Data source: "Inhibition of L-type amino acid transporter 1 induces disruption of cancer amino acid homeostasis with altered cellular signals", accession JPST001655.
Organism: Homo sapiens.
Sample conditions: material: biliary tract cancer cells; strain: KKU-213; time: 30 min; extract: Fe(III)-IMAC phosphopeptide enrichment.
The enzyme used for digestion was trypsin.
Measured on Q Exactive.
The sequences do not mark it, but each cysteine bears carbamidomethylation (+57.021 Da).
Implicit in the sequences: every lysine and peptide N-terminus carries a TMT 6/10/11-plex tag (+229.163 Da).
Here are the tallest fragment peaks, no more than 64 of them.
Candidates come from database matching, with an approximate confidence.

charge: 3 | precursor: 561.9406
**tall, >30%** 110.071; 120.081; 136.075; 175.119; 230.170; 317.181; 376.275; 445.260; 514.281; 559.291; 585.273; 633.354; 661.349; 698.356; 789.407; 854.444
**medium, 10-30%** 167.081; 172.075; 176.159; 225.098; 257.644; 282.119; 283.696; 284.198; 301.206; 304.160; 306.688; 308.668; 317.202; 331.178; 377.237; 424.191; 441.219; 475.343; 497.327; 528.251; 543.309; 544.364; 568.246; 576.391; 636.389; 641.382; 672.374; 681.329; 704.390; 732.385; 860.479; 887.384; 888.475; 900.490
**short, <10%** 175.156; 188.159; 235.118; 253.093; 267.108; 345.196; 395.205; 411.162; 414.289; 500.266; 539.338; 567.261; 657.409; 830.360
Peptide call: SQS(+79.97)FAGVLGSHER
How sure: secure, 99%
Alternatives: none close
Modified residues: phosphorylation on S3; Chemical formula: C66[13C]4H112N20[15N]O25P; Calculated mass: 1682.7980 Da; From protein: Rho family-interacting cell polarization regulator 1 (RIPOR1, Q6ZS17); Protein's organism: Homo sapiens; Observed mass: 1682.800 Da; Order not shown by the fragments: S3-A5
Fragment matches:
y1: 175.119
y2: 304.160
y3: 441.219
y4: 528.251
y5: 585.273
y6: 698.356
y8: 854.444
b1: 317.202
b2: 445.260
b5: 830.360
b6: 887.384
y3-NH3: 424.191
y5-H2O: 567.261
y5-NH3: 568.246
y6-NH3: 681.329
b3-H3PO4: 514.281
b4-H3PO4: 661.349
b5-H3PO4: 732.385
b6-H3PO4: 789.407
b7-H3PO4: 888.475
int(SH): 225.098
int(HE): 267.108
int(GSH): 282.119
int(LGSH): 395.205
int(GSHE): 411.162
Imm-H: 110.071
Imm-F: 120.081
cleaved tag: 230.170